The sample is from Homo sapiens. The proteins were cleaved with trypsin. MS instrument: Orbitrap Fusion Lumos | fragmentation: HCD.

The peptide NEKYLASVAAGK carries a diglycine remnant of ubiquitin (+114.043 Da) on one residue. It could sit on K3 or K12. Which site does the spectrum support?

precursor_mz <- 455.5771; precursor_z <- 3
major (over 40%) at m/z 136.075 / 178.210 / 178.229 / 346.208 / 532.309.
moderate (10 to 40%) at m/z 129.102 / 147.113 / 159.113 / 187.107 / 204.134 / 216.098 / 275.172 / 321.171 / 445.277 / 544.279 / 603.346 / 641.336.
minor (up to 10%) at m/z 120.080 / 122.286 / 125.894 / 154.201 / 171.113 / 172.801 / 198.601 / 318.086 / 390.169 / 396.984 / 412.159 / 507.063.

site: K3 | peptide: NEK(+114.04)YLASVAAGK. Agreement with y_4+ at 346.208, y_6+ at 532.309 and y_7+ at 603.346 is found for K3 but not for K12.

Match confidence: confident, 99%
What each peak is:
- y_1-H2O+, 129.10
- Imm-Y, 136.08
- y_1+, 147.11
- VA internal, 171.11
- y_2-NH3+, 187.11
- y_2+, 204.13
- a_2+, 216.10
- y_3+, 275.17
- y_4+, 346.21
- y_5+, 445.28
- y_6+, 532.31
- y_7+, 603.35